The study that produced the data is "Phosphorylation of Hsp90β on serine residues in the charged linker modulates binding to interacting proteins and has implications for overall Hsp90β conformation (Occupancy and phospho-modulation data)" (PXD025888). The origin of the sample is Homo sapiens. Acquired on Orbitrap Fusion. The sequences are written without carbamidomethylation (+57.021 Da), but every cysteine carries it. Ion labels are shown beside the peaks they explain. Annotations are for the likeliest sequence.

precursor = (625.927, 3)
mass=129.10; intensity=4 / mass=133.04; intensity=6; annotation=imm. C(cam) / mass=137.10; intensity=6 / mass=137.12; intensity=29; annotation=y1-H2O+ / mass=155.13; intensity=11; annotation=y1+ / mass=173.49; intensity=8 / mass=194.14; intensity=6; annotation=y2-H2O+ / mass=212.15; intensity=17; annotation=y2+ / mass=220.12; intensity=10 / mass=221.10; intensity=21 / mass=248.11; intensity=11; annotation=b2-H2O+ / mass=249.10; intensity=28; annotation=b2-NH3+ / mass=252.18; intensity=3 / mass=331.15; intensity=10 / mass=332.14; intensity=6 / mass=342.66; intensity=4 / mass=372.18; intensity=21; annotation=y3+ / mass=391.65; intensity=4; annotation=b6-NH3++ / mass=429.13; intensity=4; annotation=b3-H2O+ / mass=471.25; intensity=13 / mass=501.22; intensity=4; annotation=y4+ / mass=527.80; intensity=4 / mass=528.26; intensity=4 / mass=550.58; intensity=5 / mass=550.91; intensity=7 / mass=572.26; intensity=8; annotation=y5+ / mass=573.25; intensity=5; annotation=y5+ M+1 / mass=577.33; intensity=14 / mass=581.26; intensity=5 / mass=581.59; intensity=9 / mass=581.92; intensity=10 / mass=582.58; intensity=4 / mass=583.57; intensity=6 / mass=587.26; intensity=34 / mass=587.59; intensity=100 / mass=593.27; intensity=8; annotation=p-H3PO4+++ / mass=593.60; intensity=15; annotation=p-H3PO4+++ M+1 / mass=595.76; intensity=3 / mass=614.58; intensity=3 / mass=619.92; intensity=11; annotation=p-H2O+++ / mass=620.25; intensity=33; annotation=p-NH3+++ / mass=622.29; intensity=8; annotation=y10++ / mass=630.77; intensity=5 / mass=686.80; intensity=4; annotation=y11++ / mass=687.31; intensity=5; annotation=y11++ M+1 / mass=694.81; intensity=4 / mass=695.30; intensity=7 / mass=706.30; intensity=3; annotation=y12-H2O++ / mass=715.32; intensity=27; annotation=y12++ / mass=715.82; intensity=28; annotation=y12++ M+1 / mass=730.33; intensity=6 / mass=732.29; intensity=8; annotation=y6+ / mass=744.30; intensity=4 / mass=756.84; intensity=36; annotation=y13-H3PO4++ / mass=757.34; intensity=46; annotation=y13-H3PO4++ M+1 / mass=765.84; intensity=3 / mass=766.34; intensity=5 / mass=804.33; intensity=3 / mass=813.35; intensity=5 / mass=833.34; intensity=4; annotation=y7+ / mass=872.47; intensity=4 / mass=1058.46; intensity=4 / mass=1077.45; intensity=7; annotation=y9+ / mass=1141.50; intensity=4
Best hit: QHT[Phospho]GER[Label:13C(6)15N(4)]PFTCAECGK[Label:13C(6)15N(2)]
Confidence: firm
Also possible: -
Monoisotopic mass: 1874.7560 Da | Explained intensity: 53% | Taxon: Homo sapiens | Precursor neutral mass: 1874.759 Da